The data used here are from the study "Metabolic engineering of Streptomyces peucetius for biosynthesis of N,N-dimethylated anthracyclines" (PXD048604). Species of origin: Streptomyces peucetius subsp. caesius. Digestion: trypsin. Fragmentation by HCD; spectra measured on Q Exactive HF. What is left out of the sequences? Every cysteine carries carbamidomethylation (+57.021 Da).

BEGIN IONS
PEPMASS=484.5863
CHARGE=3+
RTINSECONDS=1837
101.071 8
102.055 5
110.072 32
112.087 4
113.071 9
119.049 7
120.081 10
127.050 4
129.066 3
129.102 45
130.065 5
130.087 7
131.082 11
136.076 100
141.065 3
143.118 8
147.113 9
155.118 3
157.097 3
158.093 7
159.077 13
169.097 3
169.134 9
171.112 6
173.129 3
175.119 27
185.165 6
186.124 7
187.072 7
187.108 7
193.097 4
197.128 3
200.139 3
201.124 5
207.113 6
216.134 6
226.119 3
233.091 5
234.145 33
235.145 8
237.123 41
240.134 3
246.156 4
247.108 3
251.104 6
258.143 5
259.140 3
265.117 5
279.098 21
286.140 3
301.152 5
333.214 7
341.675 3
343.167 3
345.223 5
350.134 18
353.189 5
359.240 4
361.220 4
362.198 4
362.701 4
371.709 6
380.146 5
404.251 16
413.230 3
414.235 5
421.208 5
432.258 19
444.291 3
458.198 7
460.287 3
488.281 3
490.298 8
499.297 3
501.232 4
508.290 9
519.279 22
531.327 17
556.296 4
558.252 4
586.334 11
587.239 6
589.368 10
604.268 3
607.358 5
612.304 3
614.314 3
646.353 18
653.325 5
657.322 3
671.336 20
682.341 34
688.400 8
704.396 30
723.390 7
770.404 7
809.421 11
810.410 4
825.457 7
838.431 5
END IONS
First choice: LGKDAEGVYDAVSK
Reliability: near certain
Close rivals: none found
Modifications: none
Formula: C63H102N16O23
Mass error: +4.6 ppm
Bond coverage: 10 of 13
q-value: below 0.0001
Order not fixed by the main ion series: L1-G2, K3-D4, A5-E6
Peak assignments:
- 147.113: y1
- 234.145: y2
- 333.214: y3
- 404.251: y4
- 519.279: y5
- 682.341: y6
- 341.675: y6^2+
- 838.431: y8
- 171.112: b2
- 414.235: b4
- 614.314: b6
- 671.336: b7
- 770.404: b8
- 653.325: b13^2+
- 129.102: y1-H2O
- 130.087: y1-NH3
- 216.134: y2-H2O
- 143.118: a2
- 240.134: internal-AVS-H2O
- 258.143: internal-AVS
- 286.140: internal-EGV
- 301.152: internal-GKD
- 350.134: internal-YDA
- 102.055: imm E
- 136.076: imm Y
Further peaks fit a co-eluting peptide: TYDVTITR (2+), giving y1 175.119, b2 265.117, b3 380.146, y4 490.298, y5 589.368, y6 704.396